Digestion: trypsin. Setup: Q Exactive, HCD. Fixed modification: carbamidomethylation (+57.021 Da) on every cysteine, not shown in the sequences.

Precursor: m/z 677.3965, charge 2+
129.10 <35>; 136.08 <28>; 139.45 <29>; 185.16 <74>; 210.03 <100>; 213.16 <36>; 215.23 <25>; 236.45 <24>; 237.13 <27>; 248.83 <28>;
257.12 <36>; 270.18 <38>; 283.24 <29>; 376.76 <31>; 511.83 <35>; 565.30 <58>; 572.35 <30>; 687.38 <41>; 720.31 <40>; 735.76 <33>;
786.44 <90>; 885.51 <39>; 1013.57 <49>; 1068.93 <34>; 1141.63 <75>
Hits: {"VLGAQVVDANVLR": "99%"}
Elemental formula: C59H104N18O18 | Mass error: +0.6 ppm | Share of listed intensity explained: 48% | Bonds covered: 7 of 12 | Observed mass: 1352.778 Da | Order not shown by the fragments: V1-L2, A9-R13
Fragment annotation: {"a2": 185.16, "b2": 213.16, "int. GAQ": 257.12, "b3": 270.18, "y5": 572.35, "y6": 687.38, "y7": 786.44, "y8": 885.51, "y9": 1013.57, "y11": 1141.63}